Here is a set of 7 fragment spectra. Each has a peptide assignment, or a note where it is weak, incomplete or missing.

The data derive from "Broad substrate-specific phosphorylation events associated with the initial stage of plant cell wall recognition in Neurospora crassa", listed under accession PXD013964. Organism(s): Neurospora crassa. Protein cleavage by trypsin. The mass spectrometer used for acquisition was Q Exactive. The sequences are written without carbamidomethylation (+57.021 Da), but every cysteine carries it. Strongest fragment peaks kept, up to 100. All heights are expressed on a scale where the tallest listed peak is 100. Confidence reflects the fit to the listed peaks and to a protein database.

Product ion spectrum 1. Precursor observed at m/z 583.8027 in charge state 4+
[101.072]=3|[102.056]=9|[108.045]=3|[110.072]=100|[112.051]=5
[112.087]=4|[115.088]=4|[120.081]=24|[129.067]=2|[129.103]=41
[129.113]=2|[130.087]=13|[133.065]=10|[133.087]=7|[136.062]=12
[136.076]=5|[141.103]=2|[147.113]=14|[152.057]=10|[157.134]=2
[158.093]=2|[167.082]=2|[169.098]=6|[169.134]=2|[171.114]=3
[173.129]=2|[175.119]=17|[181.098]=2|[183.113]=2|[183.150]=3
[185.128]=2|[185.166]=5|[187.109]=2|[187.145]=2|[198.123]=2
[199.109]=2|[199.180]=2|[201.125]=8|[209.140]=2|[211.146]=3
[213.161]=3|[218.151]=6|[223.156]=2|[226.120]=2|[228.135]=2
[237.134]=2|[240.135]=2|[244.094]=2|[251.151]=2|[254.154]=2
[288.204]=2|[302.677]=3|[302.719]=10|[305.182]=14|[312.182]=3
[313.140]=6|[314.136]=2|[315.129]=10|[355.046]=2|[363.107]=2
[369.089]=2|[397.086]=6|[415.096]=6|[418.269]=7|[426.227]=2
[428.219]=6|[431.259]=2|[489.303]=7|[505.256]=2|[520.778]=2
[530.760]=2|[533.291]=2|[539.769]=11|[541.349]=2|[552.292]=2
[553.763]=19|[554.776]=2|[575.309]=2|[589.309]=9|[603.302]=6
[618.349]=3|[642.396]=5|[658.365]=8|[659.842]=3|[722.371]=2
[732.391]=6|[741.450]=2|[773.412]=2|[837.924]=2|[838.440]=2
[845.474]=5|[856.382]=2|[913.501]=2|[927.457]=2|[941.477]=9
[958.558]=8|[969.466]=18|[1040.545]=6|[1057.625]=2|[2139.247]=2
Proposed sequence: VSS[+79.9663]TLDRDAIHVLINEAISAK [weak]; VSST[+79.9663]LDRDAIHVLINEAISAK [very weak]; VS[+79.9663]STLDRDAIHVLINEAISAK [very weak]
The peaks do not settle the modification site.
Protein: Coatomer subunit delta (NCU00493, Q7RWT5) | Position in protein: 267-287
Fragment matches (top candidate): y1 (147.11); y2 (218.15); y3 (305.18); y4 (418.27); y5 (489.30); y6 (618.35); y7 (732.39); y8 (845.47); y9 (958.56); y10 (1057.63); b2 (187.11); y1-H2O (129.10); y1-NH3 (130.09); y2-NH3 (201.13); b2-H2O (169.10); b9-H3PO4 (927.46); b10-H3PO4 (1040.55); b10-H3PO4++ (520.78); b11-H3PO4++ (589.31); internal-NEA (315.13); imm(E) (102.06); imm(H) (110.07); imm(R-NH3) (112.09); imm(R) (129.11)

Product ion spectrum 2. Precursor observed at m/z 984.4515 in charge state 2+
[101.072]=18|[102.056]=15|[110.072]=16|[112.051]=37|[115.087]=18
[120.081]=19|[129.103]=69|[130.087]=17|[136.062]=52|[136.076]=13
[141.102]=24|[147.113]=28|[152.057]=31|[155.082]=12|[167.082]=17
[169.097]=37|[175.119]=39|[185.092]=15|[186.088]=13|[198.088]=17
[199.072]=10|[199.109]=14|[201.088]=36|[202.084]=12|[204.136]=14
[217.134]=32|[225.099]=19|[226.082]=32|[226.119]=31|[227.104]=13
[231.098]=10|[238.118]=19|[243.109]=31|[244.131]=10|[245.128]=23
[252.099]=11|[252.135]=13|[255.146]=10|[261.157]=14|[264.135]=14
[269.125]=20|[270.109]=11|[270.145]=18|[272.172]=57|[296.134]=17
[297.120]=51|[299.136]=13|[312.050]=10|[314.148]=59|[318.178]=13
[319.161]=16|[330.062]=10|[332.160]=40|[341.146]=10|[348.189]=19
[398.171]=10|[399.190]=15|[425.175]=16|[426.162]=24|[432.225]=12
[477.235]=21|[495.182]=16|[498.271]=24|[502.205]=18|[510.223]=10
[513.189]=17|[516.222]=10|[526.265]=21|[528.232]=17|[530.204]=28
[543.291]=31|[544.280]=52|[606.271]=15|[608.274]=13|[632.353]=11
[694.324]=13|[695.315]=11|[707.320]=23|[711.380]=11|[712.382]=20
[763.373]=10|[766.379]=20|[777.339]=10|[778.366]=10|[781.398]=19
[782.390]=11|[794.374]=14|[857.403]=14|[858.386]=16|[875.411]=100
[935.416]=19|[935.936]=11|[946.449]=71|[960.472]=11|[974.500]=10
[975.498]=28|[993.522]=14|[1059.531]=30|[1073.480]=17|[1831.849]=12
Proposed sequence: QNAESLS[+79.9663]VIAPATEESNK [strong]; QNAES[+79.9663]LSVIAPATEESNK [very weak]
The peaks do not settle the modification site.
Protein: HTH La-type RNA-binding domain-containing protein (NCU02720, Q7SGC9) | Position in protein: 61-78 | Order taken from the database: Q1-N2, S5-V8
Fragment matches (top candidate): y1 (147.11); y2 (261.16); y3 (348.19); y4 (477.24); y5 (606.27); y6 (707.32); y7 (778.37); y8 (875.41); y9 (946.45); y10 (1059.53); y14++ (763.37); b2 (243.11); b3 (314.15); y1-H2O (129.10); y1-NH3 (130.09); y2-NH3 (244.13); y8-H2O (857.40); y8-NH3 (858.39); b2-H2O (225.10); b2-NH3 (226.08); b3-H2O (296.13); b3-NH3 (297.12); b4-H2O (425.18); b4-NH3 (426.16); b5-NH3 (513.19); a1 (101.07); internal-PAT-H2O (252.14); internal-PAT (270.15); internal-PATE (399.19); internal-PATEE (528.23); imm(E) (102.06)

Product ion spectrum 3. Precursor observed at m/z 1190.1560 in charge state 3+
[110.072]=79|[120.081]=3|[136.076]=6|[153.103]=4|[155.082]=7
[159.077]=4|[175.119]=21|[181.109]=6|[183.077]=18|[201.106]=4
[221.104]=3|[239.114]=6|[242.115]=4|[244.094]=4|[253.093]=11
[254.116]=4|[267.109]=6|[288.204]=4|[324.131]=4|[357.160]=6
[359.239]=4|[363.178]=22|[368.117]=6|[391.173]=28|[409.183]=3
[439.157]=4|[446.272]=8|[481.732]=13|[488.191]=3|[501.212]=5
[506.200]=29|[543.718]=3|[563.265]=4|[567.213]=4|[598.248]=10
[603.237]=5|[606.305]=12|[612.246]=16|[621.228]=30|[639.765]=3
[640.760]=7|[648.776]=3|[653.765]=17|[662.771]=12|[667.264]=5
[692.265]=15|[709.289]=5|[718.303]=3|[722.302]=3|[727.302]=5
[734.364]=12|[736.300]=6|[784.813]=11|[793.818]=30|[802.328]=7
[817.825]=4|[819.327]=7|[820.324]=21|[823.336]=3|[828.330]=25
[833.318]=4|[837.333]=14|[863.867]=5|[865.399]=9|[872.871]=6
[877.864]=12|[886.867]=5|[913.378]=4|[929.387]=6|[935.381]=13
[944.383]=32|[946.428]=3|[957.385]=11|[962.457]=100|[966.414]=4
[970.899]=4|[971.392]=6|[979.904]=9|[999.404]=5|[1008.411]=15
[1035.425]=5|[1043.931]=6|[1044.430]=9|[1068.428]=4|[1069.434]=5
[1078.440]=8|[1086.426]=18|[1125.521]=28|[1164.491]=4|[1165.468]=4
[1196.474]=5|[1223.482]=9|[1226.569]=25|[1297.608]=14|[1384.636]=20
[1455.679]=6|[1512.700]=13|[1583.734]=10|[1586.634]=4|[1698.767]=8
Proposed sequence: [+42.0106]-S[+79.9663]AAHDDAQHEHTFDSVDAGASATYPMQCSALR [very strong]
Protein: Eukaryotic translation initiation factor 5A (tif-51, P38672) | Position in protein: 2-33 | Order taken from the database: S1-V16
Fragment matches: y1 (175.12); y2 (288.20); y3 (359.24); y4 (446.27); y5 (606.31); y6 (734.36); y7 (865.40); y8 (962.46); y8++ (481.73); y9 (1125.52); y9++ (563.27); y10 (1226.57); y11 (1297.61); y12 (1384.64); y13 (1455.68); y14 (1512.70); y15 (1583.73); y16 (1698.77); b2-H3PO4 (183.08); b3-H3PO4 (254.12); b4-H3PO4 (391.17); b5-H3PO4 (506.20); b6-H3PO4 (621.23); b7-H3PO4 (692.27); b8-H3PO4 (820.32); b9-H3PO4 (957.39); b10-H3PO4 (1086.43); b10-H3PO4++ (543.72); b11-H3PO4 (1223.48); b11-H3PO4++ (612.25); b12-H3PO4++ (662.77); b13-H3PO4++ (736.30); b14-H3PO4 (1586.63); b14-H3PO4++ (793.82); b15-H3PO4++ (837.33); b16-H3PO4++ (886.87); b17-H3PO4++ (944.38); b18-H3PO4++ (979.90); b19-H3PO4++ (1008.41); b20-H3PO4++ (1043.93); internal-AS (159.08); internal-HT-H2O (221.10); internal-HT (239.11); internal-DAG (244.09); internal-HD (253.09); internal-HE (267.11); internal-AHD (324.13); internal-PMQ (357.16); internal-AHDD (439.16); internal-HTFD (501.21); imm(H) (110.07); imm(F) (120.08); imm(Y) (136.08); b20-H3PO4++ isotope (1044.43)

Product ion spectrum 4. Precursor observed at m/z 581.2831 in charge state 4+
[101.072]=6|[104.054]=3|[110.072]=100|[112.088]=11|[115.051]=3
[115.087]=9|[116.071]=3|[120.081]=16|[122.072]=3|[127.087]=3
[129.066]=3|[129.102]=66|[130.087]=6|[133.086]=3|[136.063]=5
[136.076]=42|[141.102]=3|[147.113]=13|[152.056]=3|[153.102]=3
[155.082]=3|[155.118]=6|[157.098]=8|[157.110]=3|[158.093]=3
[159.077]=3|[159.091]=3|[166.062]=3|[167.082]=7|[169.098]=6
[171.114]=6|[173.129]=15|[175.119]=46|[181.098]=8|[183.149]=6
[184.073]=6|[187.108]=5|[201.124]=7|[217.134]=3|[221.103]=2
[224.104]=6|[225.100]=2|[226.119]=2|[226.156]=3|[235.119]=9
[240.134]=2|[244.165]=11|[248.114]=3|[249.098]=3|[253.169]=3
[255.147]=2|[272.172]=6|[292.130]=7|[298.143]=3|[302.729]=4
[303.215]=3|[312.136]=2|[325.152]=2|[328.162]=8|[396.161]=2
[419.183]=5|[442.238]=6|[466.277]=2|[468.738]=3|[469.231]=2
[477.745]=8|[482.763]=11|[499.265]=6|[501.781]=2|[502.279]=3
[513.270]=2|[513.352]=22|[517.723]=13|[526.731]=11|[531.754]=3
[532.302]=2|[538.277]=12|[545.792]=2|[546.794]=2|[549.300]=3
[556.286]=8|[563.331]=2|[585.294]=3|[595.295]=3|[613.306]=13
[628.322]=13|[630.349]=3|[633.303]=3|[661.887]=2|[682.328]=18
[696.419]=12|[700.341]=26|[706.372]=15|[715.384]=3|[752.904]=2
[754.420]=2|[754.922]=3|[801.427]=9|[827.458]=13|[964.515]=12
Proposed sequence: KAAGGGGGGSLGVYQHMNS[+79.9663]PLKR [very strong]
Protein: Nuclear rim protein 1 (NCU04386, Q7RZ86) | Position in protein: 401-423 | Order taken from the database: K1-G6, L11-Q15, H16-S19, P20-L21
Fragment matches: y1 (175.12); y2 (303.22); y4 (513.35); y8++ (531.75); b6 (442.24); b7 (499.27); b8 (556.29); b9 (613.31); b10 (700.34); y1-H2O (157.11); y1-NH3 (158.09); y6-H3PO4 (696.42); y7-H3PO4 (827.46); y8-H3PO4 (964.52); y8-H3PO4++ (482.76); y9-H3PO4++ (546.79); y10-H3PO4++ (628.32); y12-H3PO4++ (706.37); b3-H2O (253.17); b3-H2O++ (127.09); b8-H2O (538.28); b9-H2O (595.30); b10-H2O (682.33); internal-GG (115.05); internal-AG (129.07); internal-GV-CO (129.10); internal-GV (157.10); internal-LG (171.11); internal-SL-CO (173.13); internal-SL (201.12); internal-YQ (292.13); imm(Q) (101.07); imm(M) (104.05); imm(H) (110.07); imm(R-NH3) (112.09); imm(Y) (136.08)

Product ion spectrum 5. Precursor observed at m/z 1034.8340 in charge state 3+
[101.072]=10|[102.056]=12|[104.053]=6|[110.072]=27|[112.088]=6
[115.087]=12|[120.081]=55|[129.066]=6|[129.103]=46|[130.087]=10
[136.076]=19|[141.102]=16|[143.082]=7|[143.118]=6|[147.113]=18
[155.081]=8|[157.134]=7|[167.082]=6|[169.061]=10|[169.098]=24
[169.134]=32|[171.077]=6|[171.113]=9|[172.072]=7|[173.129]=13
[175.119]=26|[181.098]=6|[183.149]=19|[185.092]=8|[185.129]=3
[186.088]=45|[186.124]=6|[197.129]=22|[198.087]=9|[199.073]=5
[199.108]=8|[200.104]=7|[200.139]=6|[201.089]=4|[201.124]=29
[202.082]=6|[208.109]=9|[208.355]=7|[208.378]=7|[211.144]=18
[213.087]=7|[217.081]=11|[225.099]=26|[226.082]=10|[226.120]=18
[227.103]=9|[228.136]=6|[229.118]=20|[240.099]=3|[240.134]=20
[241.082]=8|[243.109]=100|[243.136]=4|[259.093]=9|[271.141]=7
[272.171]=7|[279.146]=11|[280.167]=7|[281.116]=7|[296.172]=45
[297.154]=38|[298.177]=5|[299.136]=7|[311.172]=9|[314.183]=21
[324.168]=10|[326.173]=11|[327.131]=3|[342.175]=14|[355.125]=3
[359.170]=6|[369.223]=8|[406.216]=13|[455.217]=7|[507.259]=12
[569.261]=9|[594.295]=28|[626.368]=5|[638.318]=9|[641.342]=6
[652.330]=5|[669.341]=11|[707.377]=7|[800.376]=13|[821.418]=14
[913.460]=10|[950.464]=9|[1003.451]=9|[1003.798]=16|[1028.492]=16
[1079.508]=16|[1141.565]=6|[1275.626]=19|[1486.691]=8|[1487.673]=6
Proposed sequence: ANGVPLFSSHMIDLSEEPVEENISTCVK [strong]
Protein: Fructose-bisphosphate aldolase (fba, P53444) | Position in protein: 135-162 | Order taken from the database: A1-N2, P5-E17, P18-V19, C26-V27
Fragment matches: y1 (147.11); y3 (406.22); y4 (507.26); y5 (594.30); y6 (707.38); y7 (821.42); y8 (950.46); y9 (1079.51); y11 (1275.63); y11++ (638.32); b2 (186.09); b3 (243.11); b4 (342.18); y1-H2O (129.10); y1-NH3 (130.09); b2-NH3 (169.06); b3-H2O (225.10); b3-NH3 (226.08); b4-H2O (324.17); a4 (314.18); internal-NGV (271.14); internal-EPV (326.17); internal-EEPV (455.22); internal-PVEEN (569.26); internal-PLFSSH (669.34); imm(E) (102.06); imm(M) (104.05); imm(H) (110.07); imm(F) (120.08)

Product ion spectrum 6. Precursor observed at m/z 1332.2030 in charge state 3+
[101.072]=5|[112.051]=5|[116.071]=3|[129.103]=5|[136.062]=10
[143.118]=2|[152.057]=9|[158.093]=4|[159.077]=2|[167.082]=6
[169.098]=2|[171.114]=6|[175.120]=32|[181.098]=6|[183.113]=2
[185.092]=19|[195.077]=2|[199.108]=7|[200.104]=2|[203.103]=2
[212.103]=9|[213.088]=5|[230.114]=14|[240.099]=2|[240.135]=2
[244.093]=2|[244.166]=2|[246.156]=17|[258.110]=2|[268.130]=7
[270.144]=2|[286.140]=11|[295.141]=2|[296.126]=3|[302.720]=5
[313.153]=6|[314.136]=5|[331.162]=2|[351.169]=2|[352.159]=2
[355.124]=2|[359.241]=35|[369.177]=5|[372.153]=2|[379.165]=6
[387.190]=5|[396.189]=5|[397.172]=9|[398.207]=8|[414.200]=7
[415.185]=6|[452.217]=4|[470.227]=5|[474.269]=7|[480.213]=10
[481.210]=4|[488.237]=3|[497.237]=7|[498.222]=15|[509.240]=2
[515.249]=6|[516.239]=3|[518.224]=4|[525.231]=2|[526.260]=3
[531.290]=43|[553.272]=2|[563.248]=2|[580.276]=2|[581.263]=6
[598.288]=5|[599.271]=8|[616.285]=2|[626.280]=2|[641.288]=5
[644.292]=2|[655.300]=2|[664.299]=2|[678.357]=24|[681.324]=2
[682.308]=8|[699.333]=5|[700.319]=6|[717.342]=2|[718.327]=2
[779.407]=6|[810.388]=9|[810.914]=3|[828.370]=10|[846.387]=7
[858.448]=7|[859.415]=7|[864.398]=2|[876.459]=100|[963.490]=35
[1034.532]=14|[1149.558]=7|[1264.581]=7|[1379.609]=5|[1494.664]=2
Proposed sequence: QTTTTTTEPTAQQDQES[+79.9663]NDNNDDDDDASPTFGDLAR [weak]; QTTTTTTEPT[+79.9663]AQQDQESNDNNDDDDDASPTFGDLAR [very weak]
The peaks do not settle the modification site.
Protein: Small-subunit processome Utp12 domain-containing protein (NCU08421, Q7SBY7) | Position in protein: 88-123
Fragment matches (top candidate): y1 (175.12); y2 (246.16); y3 (359.24); y4 (474.27); y5 (531.29); y6 (678.36); y7 (779.41); y8 (876.46); y9 (963.49); y10 (1034.53); y11 (1149.56); y12 (1264.58); y13 (1379.61); b2 (230.11); b3 (331.16); b8 (864.40); y1-NH3 (158.09); y8-H2O (858.45); b2-H2O (212.10); b2-NH3 (213.09); b3-H2O (313.15); b3-NH3 (314.14); b4-H2O (414.20); b4-NH3 (415.19); b5-H2O (515.25); b7-H2O (717.34); b7-NH3 (718.33); b8-H2O (846.39); a1 (101.07); internal-AS (159.08); internal-SP-H2O (167.08); internal-PT-CO (171.11); internal-PT-H2O (181.10); internal-SP (185.09); internal-PT (199.11); internal-AQ (200.10); internal-TT (203.10); internal-QE-H2O (240.10); internal-QD (244.09); internal-QE (258.11); internal-SPT-H2O (268.13); internal-PTA (270.14); internal-SPT (286.14); internal-QQD (372.15); internal-PTAQ (398.21); internal-PTFGD (518.22); internal-PTAQQ (526.26); internal-PTAQQD (641.29)

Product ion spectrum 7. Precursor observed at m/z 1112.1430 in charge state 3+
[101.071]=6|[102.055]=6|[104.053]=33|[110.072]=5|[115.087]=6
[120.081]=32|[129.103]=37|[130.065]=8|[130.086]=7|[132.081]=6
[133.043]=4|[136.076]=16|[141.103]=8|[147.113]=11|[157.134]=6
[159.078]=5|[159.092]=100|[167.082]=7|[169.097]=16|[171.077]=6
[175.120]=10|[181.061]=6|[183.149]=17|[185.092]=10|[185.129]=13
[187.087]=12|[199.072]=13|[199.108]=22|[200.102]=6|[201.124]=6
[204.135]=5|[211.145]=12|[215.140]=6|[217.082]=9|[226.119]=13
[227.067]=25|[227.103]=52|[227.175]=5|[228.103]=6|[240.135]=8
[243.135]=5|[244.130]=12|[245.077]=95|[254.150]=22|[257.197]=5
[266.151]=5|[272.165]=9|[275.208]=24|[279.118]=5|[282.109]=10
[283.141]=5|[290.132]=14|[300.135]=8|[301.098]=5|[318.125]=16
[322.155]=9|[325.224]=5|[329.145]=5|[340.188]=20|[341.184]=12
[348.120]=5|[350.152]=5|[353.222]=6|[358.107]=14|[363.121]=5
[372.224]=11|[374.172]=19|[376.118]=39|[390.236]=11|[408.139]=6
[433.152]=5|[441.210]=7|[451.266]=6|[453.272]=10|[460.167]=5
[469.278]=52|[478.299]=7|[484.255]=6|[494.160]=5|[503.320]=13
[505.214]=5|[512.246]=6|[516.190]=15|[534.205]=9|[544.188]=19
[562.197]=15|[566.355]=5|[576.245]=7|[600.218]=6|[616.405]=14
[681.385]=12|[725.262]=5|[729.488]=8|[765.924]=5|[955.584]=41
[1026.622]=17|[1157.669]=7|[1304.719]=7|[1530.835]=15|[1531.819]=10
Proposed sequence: EDMWYGSTTSTFCGT[+79.9663]PEFMAPEILLDKK [weak]; EDMWYGS[+79.9663]TTSTFCGTPEFMAPEILLDKK [very weak]; EDMWYGSTTS[+79.9663]TFCGTPEFMAPEILLDKK [very weak]; EDMWYGSTTST[+79.9663]FCGTPEFMAPEILLDKK [very weak]
The peaks do not settle the modification site.
Fragment matches (top candidate): y1 (147.11); y2 (275.21); y3 (390.24); y4 (503.32); y5 (616.41); y6 (729.49); y8 (955.58); y8++ (478.30); y9 (1026.62); y10 (1157.67); y13 (1530.84); y13++ (765.92); b2 (245.08); b3 (376.12); b4 (562.20); b5 (725.26); y1-H2O (129.10); y1-NH3 (130.09); y2-H2O (257.20); y3-H2O (372.22); b2-H2O (227.07); b3-H2O (358.11); b4-H2O (544.19); a1 (102.06); a2 (217.08); a3 (348.12); a4 (534.21); internal-AP-CO (141.10); internal-AP (169.10); internal-PE-CO (199.11); internal-EI-CO (215.14); internal-PE (227.10); internal-IL (227.18); internal-EI (243.14); internal-DK (244.13); internal-FM (279.12); internal-MW-CO (290.13); internal-MW (318.13); internal-WY-CO (322.16); internal-PEI (340.19); internal-WY (350.15); internal-PEF (374.17); internal-DMW (433.15); internal-PEIL (453.27); internal-PEFM (505.21); internal-PEILL (566.36); internal-PEILLD (681.39); imm(M) (104.05); imm(F) (120.08); imm(C(cam)) (133.04); imm(Y) (136.08); imm(W) (159.09)